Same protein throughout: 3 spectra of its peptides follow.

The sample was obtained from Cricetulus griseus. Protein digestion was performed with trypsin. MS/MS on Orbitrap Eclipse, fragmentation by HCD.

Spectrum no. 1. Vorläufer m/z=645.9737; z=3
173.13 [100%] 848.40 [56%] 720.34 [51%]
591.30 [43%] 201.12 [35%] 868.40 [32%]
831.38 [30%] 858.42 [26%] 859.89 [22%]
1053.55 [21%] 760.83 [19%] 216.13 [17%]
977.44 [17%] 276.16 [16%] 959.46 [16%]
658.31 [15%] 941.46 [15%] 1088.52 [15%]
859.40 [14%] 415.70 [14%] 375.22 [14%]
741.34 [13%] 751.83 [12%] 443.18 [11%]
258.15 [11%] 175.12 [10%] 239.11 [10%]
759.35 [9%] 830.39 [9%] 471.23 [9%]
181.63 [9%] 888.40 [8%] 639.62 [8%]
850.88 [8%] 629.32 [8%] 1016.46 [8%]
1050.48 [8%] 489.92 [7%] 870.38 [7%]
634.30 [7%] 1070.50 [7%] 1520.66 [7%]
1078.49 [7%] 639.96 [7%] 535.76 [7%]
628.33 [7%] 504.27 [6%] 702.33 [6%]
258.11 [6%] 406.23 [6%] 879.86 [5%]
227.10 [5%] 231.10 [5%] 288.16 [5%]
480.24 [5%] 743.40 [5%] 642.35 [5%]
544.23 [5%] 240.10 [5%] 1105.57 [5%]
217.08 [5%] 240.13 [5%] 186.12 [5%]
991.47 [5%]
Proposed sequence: SLSKPETDTEQESEVEK 0.99
Peaks accounted for: a2 (173.13); b2 (201.12); SK internal (216.13); TD internal (217.08); PE internal (227.10); ET internal (231.10); EQ-18 internal (240.10); EQ internal (258.11); y2-18 (258.15); y2 (276.16); b3 (288.16); y3 (375.22); y7-18^2+ (415.70); PETD internal (443.18); b9-18^2+ (471.23); b9^2+ (480.24); y4 (504.27); b10-18^2+ (535.76); PETDT internal (544.23); y5 (591.30); b6 (642.35); y6-18 (702.33); y6 (720.34); b7 (743.40); y13-18^2+ (751.83); y13^2+ (760.83); y7-18 (830.39); y7-17 (831.38); y7 (848.40); b8 (858.42); y15-17^2+ (859.89); y15^2+ (868.40); b9-18 (941.46); b9 (959.46); y8 (977.44); b10-18 (1070.50); y9 (1078.49); b10 (1088.52); y13 (1520.66)

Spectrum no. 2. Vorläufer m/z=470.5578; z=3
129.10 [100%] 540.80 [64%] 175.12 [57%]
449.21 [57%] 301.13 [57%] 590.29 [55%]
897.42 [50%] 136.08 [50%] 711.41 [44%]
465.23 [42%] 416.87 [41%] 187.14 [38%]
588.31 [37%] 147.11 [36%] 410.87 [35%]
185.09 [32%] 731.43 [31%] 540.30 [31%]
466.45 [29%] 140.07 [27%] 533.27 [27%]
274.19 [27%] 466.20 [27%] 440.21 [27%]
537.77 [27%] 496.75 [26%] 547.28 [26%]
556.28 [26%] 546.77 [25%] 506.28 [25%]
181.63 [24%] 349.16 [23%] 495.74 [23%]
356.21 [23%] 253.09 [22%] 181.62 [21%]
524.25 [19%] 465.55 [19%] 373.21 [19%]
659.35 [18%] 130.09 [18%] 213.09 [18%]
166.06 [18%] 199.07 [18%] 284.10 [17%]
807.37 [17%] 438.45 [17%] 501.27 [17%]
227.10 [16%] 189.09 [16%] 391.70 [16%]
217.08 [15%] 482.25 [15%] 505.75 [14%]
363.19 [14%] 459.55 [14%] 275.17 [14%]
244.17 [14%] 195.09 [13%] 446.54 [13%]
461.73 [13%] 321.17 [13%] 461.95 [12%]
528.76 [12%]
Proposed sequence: ETSEDHPIGAPEK 0.99
Peaks accounted for: y1-18 (129.10); y1-17 (130.09); y1 (147.11); b2-18 (213.09); y7^2+ (356.21); y3 (373.21); y9^2+ (482.25); y5 (501.27); y10-18^2+ (537.77); y10^2+ (546.77); y10^2+ isotope (547.28); y11^2+ (590.29); y7 (711.41)

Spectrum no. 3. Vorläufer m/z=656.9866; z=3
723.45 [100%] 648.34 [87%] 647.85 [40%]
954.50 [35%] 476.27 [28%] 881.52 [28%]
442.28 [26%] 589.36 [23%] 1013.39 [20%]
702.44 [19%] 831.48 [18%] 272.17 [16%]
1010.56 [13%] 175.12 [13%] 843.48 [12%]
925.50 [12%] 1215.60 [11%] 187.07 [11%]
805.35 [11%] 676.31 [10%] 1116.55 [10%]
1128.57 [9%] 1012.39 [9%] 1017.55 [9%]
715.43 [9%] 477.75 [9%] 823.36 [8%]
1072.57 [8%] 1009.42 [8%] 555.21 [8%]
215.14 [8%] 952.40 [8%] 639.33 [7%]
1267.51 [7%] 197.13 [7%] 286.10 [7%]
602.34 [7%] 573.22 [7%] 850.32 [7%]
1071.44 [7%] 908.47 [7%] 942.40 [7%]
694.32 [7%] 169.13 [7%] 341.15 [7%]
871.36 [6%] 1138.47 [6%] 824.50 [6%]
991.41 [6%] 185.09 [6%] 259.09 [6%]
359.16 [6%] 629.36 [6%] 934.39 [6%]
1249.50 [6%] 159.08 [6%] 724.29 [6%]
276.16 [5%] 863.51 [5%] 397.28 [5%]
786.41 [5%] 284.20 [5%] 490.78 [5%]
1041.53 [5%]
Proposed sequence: EAVHQEEEGEELISIEK 0.99
Peaks accounted for: y2 (276.16); y4 (476.27); y5 (589.36); b6-18 (676.31); b6 (694.32); y6 (702.44); b7-18 (805.35); b7 (823.36); y7 (831.48); b8-18 (934.39); b8 (952.40); b9-18 (991.41); b9 (1009.42); y9 (1017.55); b10 (1138.47); b11-18 (1249.50); b11 (1267.51)
Likely also present: SSEEGTPALPGIR (2+), giving y1 (175.12); y4 (442.28); y7 (723.45); y8 (824.50); y9 (881.52); y10 (1010.56)

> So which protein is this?
Nuclear autoantigenic sperm protein (Nasp, A0A8C2QDE0).

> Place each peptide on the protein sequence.
SLSKPETDTEQESEVEK (162-178), EAVHQEEEGEELISIEK (254-270), ETSEDHPIGAPEK (274-286).

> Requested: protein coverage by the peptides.
A total of 47 of 777 residues (6%).